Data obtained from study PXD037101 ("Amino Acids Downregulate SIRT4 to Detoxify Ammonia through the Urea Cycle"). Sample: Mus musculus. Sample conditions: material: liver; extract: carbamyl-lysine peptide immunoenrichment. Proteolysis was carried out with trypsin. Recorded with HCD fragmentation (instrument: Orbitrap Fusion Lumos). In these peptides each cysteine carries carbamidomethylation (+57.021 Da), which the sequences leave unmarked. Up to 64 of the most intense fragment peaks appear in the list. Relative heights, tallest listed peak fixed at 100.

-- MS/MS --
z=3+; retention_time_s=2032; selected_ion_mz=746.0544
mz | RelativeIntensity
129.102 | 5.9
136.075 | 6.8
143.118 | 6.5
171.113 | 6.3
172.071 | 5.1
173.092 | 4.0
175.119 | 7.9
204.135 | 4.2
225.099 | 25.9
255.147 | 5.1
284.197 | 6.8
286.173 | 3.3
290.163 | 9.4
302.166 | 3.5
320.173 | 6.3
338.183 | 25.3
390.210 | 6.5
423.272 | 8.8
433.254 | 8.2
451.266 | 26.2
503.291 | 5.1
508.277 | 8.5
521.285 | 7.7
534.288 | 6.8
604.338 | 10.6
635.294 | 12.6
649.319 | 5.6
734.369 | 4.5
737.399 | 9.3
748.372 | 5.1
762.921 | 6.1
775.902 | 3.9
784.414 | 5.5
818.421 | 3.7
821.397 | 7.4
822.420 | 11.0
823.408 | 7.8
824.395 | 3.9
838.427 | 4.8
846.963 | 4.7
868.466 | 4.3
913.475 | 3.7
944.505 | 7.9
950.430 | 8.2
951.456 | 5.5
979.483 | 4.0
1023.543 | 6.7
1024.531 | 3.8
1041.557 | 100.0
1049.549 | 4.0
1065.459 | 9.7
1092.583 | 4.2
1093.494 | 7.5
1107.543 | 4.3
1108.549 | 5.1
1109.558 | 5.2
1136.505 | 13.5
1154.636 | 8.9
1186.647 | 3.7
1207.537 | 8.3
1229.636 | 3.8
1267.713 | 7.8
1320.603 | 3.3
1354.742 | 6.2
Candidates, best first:
1. LGQSDPAPLQHQVDIYQK[Carbamyl]R - 0.30
Interpreted peaks: 136.075 = imm(Y), 143.118 = a2, 171.113 = b2, 175.119 = y1, 748.372 = b8-H2O, 775.902 = y12-NH3 2+, 784.414 = y12 2+, 868.466 = y14 2+, 1024.531 = y17-H2O 2+, 1092.583 = y8, 1229.636 = y9